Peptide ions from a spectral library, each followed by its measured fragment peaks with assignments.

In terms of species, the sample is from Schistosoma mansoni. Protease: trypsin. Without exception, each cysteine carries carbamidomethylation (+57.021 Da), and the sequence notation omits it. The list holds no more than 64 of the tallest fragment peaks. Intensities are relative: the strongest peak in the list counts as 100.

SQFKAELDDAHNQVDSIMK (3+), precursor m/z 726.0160
170.618(3.6%)
171.076(4.9%)
171.113(4.8%)
172.904(3.0%)
173.130(3.3%) "internal SI-CO"
175.119(14.9%)
181.061(22.2%)
183.113(4.8%) "internal SI-H2O"
185.165(5.6%)
197.129(7.2%)
198.087(4.2%) "b2-H2O"
198.529(25.9%)
198.540(4.3%)
199.072(7.5%) "b2-NH3"
201.087(7.2%) "internal AE"
201.124(7.6%) "internal SI"
209.104(7.6%) "internal AH"
212.104(4.0%)
216.098(100.0%) "b2"
221.271(3.2%)
223.862(3.3%)
227.102(3.4%)
228.134(5.2%) "internal QV"
229.118(3.9%) "internal LD"
233.165(9.1%)
251.103(3.9%)
276.171(34.1%) "internal FK"
278.153(48.7%) "y2"
288.335(5.1%)
339.369(3.8%)
363.166(12.8%) "b3"
368.125(4.5%)
459.910(5.0%)
478.270(28.2%) "y4"
490.878(4.8%)
561.385(4.8%)
570.047(4.8%)
593.296(11.0%) "y5"
654.248(6.0%)
662.371(32.8%)
681.383(5.8%)
692.366(8.1%) "y6"
752.322(6.2%)
820.419(6.6%) "y7"
934.463(30.2%) "y8"
936.463(9.6%)
1105.520(7.9%) "b10"
1208.725(9.9%)
1337.592(9.0%)
1544.608(9.2%)
Estimated probability: 99%

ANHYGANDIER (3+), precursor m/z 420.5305
87.055(17.7%) "immonium N"
88.040(8.2%) "immonium D"
102.056(16.9%) "immonium E"
110.071(33.5%) "immonium H"
112.087(6.5%) "immonium R-NH3"
116.071(9.1%)
129.066(7.4%) "internal GA"
129.102(19.1%)
136.076(24.8%) "immonium Y"
141.066(2.9%)
154.062(3.6%)
158.093(9.9%) "a2"
175.119(72.1%) "y1"
201.123(9.3%)
230.077(3.2%) "internal ND"
235.083(9.5%)
252.109(11.0%) "internal NH"
258.109(3.5%)
269.125(10.1%)
273.135(3.9%) "internal HY-CO"
286.151(20.1%) "y2-H2O"
287.136(17.3%) "y2-NH3"
301.131(9.2%) "internal HY"
304.162(100.0%) "y2"
305.135(12.7%) "b3-H2O"
306.120(12.0%) "b3-NH3"
323.147(29.9%) "b3"
349.163(3.4%)
391.194(18.0%)
403.602(4.0%)
415.174(4.3%) "internal NHY"
417.246(58.3%) "y3"
429.189(2.8%) "internal HYGA"
458.214(3.0%) "a4"
486.211(5.4%) "b4"
500.190(5.0%)
502.228(3.3%)
514.262(3.0%) "y4-H2O"
515.242(5.0%) "y4-NH3"
520.237(31.2%)
526.206(12.7%) "b5-NH3"
532.273(46.5%) "y4"
543.231(29.6%) "b5"
569.247(5.3%)
586.272(8.5%) "a6"
597.245(8.5%) "b6-NH3"
600.351(6.7%)
611.286(3.3%)
613.259(5.5%)
614.268(21.0%) "b6"
629.291(12.5%) "y5-NH3"
631.270(7.0%)
646.315(17.2%) "y5"
649.282(15.6%)
713.432(4.6%)
728.314(3.8%) "b7"
757.346(5.5%) "y7-NH3"
794.848(2.8%)
809.287(2.9%)
826.310(4.2%) "b8-NH3"
920.407(4.8%) "y8-NH3"
973.850(3.6%)
1129.505(4.2%)
1237.845(3.8%)
Estimated probability: 99%

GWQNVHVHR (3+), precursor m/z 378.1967
84.081(26.5%)
85.040(17.3%)
86.097(53.2%)
87.056(5.9%) "immonium N"
88.040(7.1%)
101.071(20.8%) "immonium Q"
102.055(6.1%)
110.071(44.7%) "immonium H"
112.087(5.9%) "immonium R-NH3"
120.081(9.6%)
129.103(27.1%)
130.065(10.4%)
130.086(9.9%)
132.081(66.3%)
136.076(23.5%)
147.113(11.5%)
167.082(24.5%)
170.060(17.5%)
175.119(44.5%) "y1"
186.124(5.5%)
187.087(31.1%)
187.107(4.3%)
187.144(59.5%)
198.087(3.5%)
209.139(5.9%)
215.139(6.9%)
216.113(59.5%) "a2"
225.098(12.4%)
226.082(5.9%)
237.135(7.3%)
243.109(6.9%)
251.103(4.9%)
255.145(10.1%)
274.656(6.1%) "y4^2"
285.228(5.3%)
295.151(3.9%) "y2-NH3"
297.156(3.9%)
312.178(30.7%) "y2"
317.175(12.7%)
324.166(3.6%)
342.177(2.8%) "internal QNV"
369.188(5.5%)
393.198(2.9%)
396.074(3.0%)
396.106(4.1%)
397.165(11.1%)
411.246(44.8%) "y3"
434.214(10.9%)
436.236(2.8%)
461.226(2.9%)
462.209(21.4%)
485.283(4.0%)
487.208(16.8%)
533.285(3.1%)
542.304(100.0%)
548.305(62.2%) "y4"
556.319(8.4%)
561.279(4.8%)
643.353(12.3%)
647.371(17.7%) "y5"
655.389(6.3%)
761.418(5.2%) "y6"
772.386(6.5%)
872.449(14.3%) "y7-NH3"
Estimated probability: 98%

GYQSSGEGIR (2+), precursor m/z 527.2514
79.972(7.9%)
84.045(36.7%) "immonium E-H2O"
84.082(53.9%)
86.097(84.2%) "immonium L/I"
87.056(7.9%)
99.786(10.0%)
101.071(50.7%) "immonium Q"
102.056(8.0%) "immonium E"
110.072(62.6%)
112.648(15.1%)
120.041(7.4%)
129.102(57.7%)
136.076(57.1%) "immonium Y"
147.113(8.8%)
155.118(16.3%)
159.113(9.8%)
159.126(6.5%)
171.113(6.6%)
171.984(7.0%)
175.119(50.7%) "y1"
193.097(85.1%) "a2"
200.140(14.7%)
200.264(10.2%)
221.092(13.6%) "b2"
221.776(7.2%)
225.099(11.7%)
244.165(14.9%)
253.094(45.6%)
308.410(8.4%)
314.667(8.0%)
345.225(12.1%) "y3"
356.029(11.6%)
403.598(11.0%)
403.636(21.3%)
403.671(10.7%)
406.399(9.5%)
416.275(10.4%)
531.288(15.1%) "y5"
564.534(11.6%)
583.615(12.7%)
618.320(48.8%) "y6"
643.314(13.5%)
656.350(16.0%)
705.356(100.0%) "y7"
713.910(13.8%)
714.383(20.1%)
740.368(17.2%)
801.406(14.2%)
816.384(21.9%) "y8-NH3"
826.920(16.7%)
847.404(14.8%)
847.744(15.7%)
871.039(14.9%)
916.317(15.8%)
937.731(15.1%)
954.672(16.6%)
Estimated probability: 99%